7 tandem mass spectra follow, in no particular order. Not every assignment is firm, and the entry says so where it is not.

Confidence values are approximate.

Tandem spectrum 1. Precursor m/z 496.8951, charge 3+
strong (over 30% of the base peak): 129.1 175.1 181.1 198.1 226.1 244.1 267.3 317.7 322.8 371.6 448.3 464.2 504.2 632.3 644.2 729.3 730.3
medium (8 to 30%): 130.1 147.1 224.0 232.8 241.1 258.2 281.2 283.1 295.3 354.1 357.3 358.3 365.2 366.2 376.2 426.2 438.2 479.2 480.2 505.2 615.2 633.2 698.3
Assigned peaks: [(175.1, "y1"), (198.1, "b3++"), (232.8, "b4-H3PO4++"), (241.1, "b2-NH3"), (258.2, "b2"), (281.2, "b5-H3PO4++"), (365.2, "y6++"), (376.2, "y3"), (504.2, "y4"), (632.3, "y5"), (729.3, "y6")]
ID: TRHS(ph)PTPQQSNR (probable); or TRHSPT(ph)PQQSNR (outside chance)
The fragments leave the site open.
Elemental formula: C56H94N23O23P; Calculated mass: 1487.6631 Da; Taxon: Mus musculus

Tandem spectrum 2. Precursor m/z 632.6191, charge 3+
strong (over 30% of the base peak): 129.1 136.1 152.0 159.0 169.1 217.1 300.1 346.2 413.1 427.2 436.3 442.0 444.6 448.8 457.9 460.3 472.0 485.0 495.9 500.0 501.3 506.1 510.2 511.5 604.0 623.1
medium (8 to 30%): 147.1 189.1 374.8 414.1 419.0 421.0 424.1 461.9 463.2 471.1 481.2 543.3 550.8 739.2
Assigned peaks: no ion series assigned
ID: no confident match

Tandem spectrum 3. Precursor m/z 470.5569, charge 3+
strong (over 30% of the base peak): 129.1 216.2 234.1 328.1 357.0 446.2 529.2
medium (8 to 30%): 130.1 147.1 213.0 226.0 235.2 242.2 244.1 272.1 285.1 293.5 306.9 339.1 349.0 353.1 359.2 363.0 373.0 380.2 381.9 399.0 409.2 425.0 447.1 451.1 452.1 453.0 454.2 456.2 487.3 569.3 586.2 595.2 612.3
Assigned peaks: [(129.1, "y1-H2O"), (147.1, "y1"), (234.1, "y2"), (242.2, "b2"), (285.1, "b5++"), (339.1, "b3-H2O"), (349.0, "y3"), (357.0, "b3"), (446.2, "y4"), (447.1, "y4 iso1"), (529.2, "y5-H3PO4"), (569.3, "b5")]
ID: IKDPDLTT(ph)PDSK (uncertain); or IKDPDLT(ph)TPDSK (outside chance)
The fragments leave the site open.
Taxon: Mus musculus

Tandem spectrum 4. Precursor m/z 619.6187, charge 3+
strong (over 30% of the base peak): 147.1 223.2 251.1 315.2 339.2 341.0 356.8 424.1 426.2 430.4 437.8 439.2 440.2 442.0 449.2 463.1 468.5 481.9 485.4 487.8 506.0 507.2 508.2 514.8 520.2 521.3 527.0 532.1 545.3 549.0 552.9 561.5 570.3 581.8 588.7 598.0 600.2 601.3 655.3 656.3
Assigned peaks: no ion series assigned
ID: unidentified

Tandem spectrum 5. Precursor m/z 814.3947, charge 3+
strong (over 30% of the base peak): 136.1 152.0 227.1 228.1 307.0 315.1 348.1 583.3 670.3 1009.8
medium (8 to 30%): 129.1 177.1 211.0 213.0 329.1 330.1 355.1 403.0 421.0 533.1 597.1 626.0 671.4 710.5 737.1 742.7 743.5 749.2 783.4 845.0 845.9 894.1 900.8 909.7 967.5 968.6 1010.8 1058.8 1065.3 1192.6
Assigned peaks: no ion series assigned
ID: not identified

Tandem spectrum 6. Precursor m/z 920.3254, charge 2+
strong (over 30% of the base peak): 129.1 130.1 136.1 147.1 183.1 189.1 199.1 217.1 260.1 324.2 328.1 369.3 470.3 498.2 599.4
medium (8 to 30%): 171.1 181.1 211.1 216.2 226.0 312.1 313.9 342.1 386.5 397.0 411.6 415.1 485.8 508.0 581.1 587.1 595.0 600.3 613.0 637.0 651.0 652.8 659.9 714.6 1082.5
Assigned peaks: [(129.1, "y1-H2O"), (147.1, "y1"), (189.1, "a2"), (199.1, "b2-H2O"), (217.1, "b2"), (260.1, "y2"), (328.1, "b3-H2O"), (415.1, "b4-H3PO4"), (470.3, "y4"), (599.4, "y5"), (714.6, "y6")]
ID: ESES(ph)EDSS(ph)DDEPLIK (outside chance); or ESESEDS(ph)S(ph)DDEPLIK (outside chance); or ESES(ph)EDS(ph)SDDEPLIK (outside chance); or ES(ph)ESEDSS(ph)DDEPLIK (outside chance)
The fragments leave the site open.
Taxon: Mus musculus

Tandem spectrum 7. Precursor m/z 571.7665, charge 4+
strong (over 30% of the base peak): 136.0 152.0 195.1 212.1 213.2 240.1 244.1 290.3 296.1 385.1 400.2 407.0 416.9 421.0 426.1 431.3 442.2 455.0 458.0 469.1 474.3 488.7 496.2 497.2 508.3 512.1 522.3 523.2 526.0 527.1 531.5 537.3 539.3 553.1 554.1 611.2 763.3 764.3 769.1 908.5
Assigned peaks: no ion series assigned
ID: no confident match

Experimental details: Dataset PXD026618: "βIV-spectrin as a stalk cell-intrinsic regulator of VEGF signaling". The sample was prepared from Mus musculus. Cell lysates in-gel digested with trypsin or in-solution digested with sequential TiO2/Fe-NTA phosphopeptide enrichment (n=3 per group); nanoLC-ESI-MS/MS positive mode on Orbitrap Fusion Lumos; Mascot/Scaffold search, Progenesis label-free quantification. Spectrometer: Orbitrap Fusion Lumos. The fragment scans are low resolution (about ±0.5 m/z).